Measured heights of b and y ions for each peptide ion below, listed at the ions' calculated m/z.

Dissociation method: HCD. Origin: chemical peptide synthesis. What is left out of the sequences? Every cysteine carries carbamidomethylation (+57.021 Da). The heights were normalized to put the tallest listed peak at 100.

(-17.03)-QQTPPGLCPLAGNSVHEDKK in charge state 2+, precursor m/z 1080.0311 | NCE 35
147.113	8	y1
240.098	26	b2
275.208	21	y2
341.146	37	b3
390.235	15	y3
438.198	20	b4
519.277	15	y4
592.273	15	b6
656.336	53	y5
705.357	6	b7
755.405	11	y6
842.437	14	y7
861.436	17	y16^2
909.962	100	y17^2
956.480	10	y8
1013.501	33	y9
1084.538	30	y10
1294.675	88	y12
1454.706	38	y13
1567.790	10	y14
1624.811	9	y15
1721.864	20	y16

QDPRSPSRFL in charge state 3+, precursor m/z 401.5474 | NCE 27
132.102	8	y1
244.093	2	b2
310.182	4	y5^2
431.748	5	y7^2
435.271	2	y3
480.275	100	y8^2
522.303	11	y4
619.356	8	y5
706.388	4	y6

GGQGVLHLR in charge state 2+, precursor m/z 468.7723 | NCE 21
115.050	7	b2
175.119	17	y1
243.109	23	b3
288.203	20	y2
300.130	18	b4
347.722	14	y6^2
399.199	21	b5
411.751	33	y7^2
425.262	47	y3
440.262	21	y8^2
512.283	8	b6
538.346	99	y4
637.414	24	y5
649.342	15	b7
694.436	100	y6
762.426	17	b8
822.494	2	y7

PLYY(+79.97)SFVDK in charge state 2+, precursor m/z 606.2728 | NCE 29
147.113	14	y1
211.144	31	b2
262.140	20	y2
361.208	7	y3
374.207	6	b3
501.204	3	y7^2
508.277	2	y4
557.746	10	y8^2
595.309	8	y5
617.237	8	b4
704.269	3	b5
838.338	21	y6
851.338	6	b6
950.406	5	b7
1001.402	100	y7
1065.433	7	b8
1114.486	41	y8

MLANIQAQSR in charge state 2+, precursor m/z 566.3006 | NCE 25
175.119	2	y1
245.132	48	b2
262.151	8	y2
316.169	19	b3
351.698	2	y6^2
390.210	10	y3
408.720	2	y7^2
430.212	16	b4
444.238	13	y8^2
461.247	28	y4
500.780	10	y9^2
543.296	12	b5
589.305	72	y5
671.354	3	b6
702.389	26	y6
816.432	45	y7
870.450	8	b8
887.469	100	y8
957.482	1	b9
1000.553	10	y9